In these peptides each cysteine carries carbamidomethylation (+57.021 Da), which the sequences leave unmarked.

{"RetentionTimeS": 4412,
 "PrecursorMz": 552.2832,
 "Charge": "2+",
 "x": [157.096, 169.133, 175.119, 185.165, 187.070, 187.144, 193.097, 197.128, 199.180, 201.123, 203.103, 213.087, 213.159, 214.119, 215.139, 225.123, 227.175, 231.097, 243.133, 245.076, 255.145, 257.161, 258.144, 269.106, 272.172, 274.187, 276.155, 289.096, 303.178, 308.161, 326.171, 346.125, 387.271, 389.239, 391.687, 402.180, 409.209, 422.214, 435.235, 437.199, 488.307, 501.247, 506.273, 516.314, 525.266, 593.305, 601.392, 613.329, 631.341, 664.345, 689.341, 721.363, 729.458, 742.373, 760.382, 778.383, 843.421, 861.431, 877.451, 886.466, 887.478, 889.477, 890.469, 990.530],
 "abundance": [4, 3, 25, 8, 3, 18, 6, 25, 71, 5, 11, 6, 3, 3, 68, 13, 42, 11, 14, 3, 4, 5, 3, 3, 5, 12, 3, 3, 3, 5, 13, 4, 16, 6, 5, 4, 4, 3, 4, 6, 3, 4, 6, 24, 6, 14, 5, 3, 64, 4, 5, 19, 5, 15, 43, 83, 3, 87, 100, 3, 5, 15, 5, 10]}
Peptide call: ELTEDELVR
Match confidence: 99%
Precursor mass error: +1.1 ppm | Protein: ATP-dependent Clp protease ATP-binding subunit ClpX (clpX, O67356) | Position in protein: 311-319 | Measured neutral mass: 1102.552 Da | Order not fixed by the main ion series: E1-L2
Interpreted peaks:
* 861.431 = y7
* 215.139 = a2
* 631.341 = y5
* 760.382 = y6
* 175.119 = y1
* 516.314 = y4
* 387.271 = y3
* 742.373 = y6-H2O
* 243.133 = b2
* 225.123 = b2-H2O
* 326.171 = b3-H2O
* 274.187 = y2
* 231.097 = internal-TE
* 203.103 = internal-TE-CO
* 185.165 = internal-LV-CO
* 213.087 = internal-TE-H2O
* 257.161 = y2-NH3
* 346.125 = internal-TED
* 422.214 = y7-H2O++
* 613.329 = y5-H2O
* 843.421 = y7-H2O
* 245.076 = internal-ED
* 213.159 = internal-LV
Probable co-eluting peptide: LIVGGASAYPR/2 at m/z 552.31, with b2 227.175, y2 272.172, y3 435.235, y4 506.273, y5 593.305, y6 664.345, y7 721.363, y8 778.383, y9 877.451, y10 990.530

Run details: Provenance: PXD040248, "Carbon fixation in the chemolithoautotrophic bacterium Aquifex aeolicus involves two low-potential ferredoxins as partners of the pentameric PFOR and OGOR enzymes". Species of origin: Aquifex aeolicus. The digest was prepared with trypsin. Spectra were acquired by HCD fragmentation; the instrument was Q Exactive.